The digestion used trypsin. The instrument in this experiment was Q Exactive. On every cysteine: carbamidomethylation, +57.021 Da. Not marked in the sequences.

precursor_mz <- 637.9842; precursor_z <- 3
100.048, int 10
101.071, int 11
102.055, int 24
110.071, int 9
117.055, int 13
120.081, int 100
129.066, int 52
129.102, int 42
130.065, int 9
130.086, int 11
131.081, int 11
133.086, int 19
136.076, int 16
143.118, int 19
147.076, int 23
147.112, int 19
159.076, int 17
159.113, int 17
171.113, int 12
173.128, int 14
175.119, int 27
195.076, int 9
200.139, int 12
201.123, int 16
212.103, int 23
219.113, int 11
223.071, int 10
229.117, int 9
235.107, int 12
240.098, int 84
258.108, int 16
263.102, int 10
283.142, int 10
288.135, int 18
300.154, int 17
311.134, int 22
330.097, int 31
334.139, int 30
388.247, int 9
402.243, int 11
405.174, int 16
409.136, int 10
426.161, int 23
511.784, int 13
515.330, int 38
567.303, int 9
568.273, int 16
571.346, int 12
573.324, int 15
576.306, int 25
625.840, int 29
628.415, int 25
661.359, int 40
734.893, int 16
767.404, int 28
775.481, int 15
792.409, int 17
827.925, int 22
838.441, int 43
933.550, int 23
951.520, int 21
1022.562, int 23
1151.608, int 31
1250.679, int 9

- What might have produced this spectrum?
  EQADFAVEALAKATYER
Reliability: 0.99
Competing matches: none

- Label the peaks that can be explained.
  101.071 immonium Q, 102.055 a(1), 120.081 immonium F, 136.076 immonium Y, 143.118 internal-AV-CO, 171.113 internal-AV, 175.119 y(1), 200.139 internal-AK, 201.123 internal-VE-CO, 219.113 internal-FA, 229.117 internal-VE, 235.107 internal-DF-CO, 240.098 b(2)-H2O, 258.108 b(2), 263.102 internal-DF, 300.154 internal-AVE, 311.134 b(3)-H2O, 334.139 internal-ADF, 405.174 internal-ADFA, 426.161 b(4)-H2O, 511.784 y(9)^2+, 567.303 y(10)-H2O^2+, 568.273 y(4), 576.306 y(10)^2+, 625.840 y(11)^2+, 661.359 y(12)^2+, 734.893 y(13)^2+, 767.404 y(6), 792.409 y(14)^2+, 827.925 y(15)^2+, 838.441 y(7), 951.520 y(8), 1022.562 y(9), 1151.608 y(10), 1250.679 y(11)

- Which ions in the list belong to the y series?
  y1, y4, y6, y7, y8, y9, y10, y11, y12, y13, y14 and y15.